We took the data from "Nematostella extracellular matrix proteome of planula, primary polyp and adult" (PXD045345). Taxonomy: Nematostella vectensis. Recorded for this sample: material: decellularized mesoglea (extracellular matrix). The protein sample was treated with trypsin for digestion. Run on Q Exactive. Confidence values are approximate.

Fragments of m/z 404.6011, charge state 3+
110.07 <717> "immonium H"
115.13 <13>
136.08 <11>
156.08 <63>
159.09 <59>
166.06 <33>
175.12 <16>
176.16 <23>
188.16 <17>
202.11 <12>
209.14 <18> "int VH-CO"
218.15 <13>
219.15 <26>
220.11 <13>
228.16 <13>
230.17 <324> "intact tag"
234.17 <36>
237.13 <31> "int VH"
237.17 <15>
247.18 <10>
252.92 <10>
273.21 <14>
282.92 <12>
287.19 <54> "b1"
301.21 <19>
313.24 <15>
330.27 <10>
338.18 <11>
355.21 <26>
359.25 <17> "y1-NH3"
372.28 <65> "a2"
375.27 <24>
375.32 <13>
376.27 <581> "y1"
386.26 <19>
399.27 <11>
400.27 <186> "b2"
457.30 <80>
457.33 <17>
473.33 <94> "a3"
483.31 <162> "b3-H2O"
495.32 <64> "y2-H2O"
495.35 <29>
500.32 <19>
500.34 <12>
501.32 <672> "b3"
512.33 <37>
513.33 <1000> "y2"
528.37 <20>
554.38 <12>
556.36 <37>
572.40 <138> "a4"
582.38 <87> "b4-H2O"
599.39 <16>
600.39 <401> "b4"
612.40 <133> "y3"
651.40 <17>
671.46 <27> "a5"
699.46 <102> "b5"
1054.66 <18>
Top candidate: (tmt)-GLTVVHK(tmt) (prob. 0.99)
Modified residues: a TMT 6/10/11-plex tag on the N-terminus and a TMT 6/10/11-plex tag on K7
Formula: C50[13C]8H100N12[15N]2O13
Monoisotopic mass: 1210.7803 Da
Precursor mass error: +0.9 ppm